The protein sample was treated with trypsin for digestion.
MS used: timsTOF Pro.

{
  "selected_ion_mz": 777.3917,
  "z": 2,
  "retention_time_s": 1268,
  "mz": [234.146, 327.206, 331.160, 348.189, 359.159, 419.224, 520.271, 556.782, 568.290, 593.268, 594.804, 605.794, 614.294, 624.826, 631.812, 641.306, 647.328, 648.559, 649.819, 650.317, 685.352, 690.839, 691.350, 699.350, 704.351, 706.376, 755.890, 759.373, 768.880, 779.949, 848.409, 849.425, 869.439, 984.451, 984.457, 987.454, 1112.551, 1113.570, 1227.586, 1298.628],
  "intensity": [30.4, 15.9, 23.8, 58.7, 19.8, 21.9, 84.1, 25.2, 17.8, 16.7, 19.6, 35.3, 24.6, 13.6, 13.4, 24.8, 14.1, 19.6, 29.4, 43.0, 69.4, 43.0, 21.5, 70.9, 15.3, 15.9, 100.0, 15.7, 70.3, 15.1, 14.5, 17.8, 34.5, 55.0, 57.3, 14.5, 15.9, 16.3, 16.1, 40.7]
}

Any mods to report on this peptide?
Yes. The peptide carries the following: carbamylation on the N-terminus.

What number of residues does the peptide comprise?
It contains 14 residues.

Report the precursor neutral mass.
Result 1552.769 Da; calc: (m/z − 1.00728) × 2.

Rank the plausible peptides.
(+43.01)-IVADKDYSVTANSK - strong, 90%

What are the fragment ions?
y5 at 520.27, y13 2+ at 699.35, precursor-NH3 2+ at 768.88, b6 at 685.35, y3 at 348.19, y9 at 984.46, y12 2+ isotope at 650.32, y13-NH3 2+ at 690.84, y12 at 1298.63, y11-NH3 2+ at 605.79, y8 at 869.44, y2 at 234.15, y12 2+ at 649.82, y10 2+ at 556.78, y12-NH3 2+ at 641.31, y11 2+ at 614.29, y3-NH3 at 331.16, y4 at 419.22, int DKD at 359.16, b11-H2O 2+ at 594.80, b10 2+ at 568.29, y11 at 1227.59, b3 at 327.21, y7 at 706.38, y10 at 1112.55, b13 2+ at 704.35, b7 at 848.41

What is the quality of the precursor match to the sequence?
The calculated m/z is 777.3939, so the error is -2.9 ppm.

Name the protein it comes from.
L-lactate dehydrogenase (JEQ12_014878, A0A6P7DY93), residues 78 to 91.